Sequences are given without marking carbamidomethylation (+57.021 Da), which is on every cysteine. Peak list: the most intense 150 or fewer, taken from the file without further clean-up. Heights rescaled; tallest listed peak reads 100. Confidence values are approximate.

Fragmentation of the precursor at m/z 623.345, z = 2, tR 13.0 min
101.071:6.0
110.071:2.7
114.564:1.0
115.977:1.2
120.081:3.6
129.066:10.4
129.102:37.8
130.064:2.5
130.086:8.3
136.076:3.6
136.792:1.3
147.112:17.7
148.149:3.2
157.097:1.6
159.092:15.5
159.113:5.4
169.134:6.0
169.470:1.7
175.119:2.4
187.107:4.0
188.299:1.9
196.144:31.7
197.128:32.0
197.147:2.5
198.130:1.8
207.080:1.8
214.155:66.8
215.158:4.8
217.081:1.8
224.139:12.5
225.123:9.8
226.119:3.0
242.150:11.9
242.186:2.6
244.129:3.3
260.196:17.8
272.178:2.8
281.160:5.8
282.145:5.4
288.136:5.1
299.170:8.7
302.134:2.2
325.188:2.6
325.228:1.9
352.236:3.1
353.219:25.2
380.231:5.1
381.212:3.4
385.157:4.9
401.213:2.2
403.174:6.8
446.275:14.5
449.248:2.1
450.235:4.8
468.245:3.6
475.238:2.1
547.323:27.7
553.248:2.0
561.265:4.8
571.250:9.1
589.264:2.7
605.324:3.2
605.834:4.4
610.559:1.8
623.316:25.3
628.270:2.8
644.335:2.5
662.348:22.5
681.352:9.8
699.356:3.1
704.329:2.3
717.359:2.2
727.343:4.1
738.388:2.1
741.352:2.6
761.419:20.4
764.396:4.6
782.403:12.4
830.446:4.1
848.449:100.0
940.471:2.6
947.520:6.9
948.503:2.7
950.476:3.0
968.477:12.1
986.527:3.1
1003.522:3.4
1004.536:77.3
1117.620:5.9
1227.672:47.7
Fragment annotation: 147.112 y1, 260.196 y2, 446.275 y3, 547.323 y4, 662.348 y5, 761.419 y6, 381.212 y6^2+, 848.449 y7, 947.520 y8, 1004.536 y9, 1117.620 y10, 242.150 b2, 299.170 b3, 129.102 y1-H2O, 130.086 y1-NH3, 242.186 y2-H2O, 644.335 y5-H2O, 830.446 y7-H2O, 986.527 y9-H2O, 224.139 b2-H2O, 225.123 b2-NH3, 281.160 b3-H2O, 282.145 b3-NH3, 380.231 b4-H2O, 468.245 b5-NH3, 681.352 b7-H2O, 782.403 b8-H2O, 968.477 b9-H2O, 101.071 a1, 214.155 a2, 157.097 int GV, 159.113 int VS-CO, 187.107 int VS, 217.081 int DT, 226.119 int GVS-H2O, 244.129 int GVS, 288.136 int TW, 302.134 int SVD, 159.092 imm W, 215.158 a2 isotope
Peptide call: QIGVSVDTWLK
Confidence: 99%
Chemical formula: C57H92N14O17; Explained intensity: 66%; Cleavages seen: 10 of 10; Order taken from the database: none

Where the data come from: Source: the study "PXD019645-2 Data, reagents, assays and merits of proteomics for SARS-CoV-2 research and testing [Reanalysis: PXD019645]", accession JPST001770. Protease used: trypsin. Spectra from Orbitrap Fusion Lumos.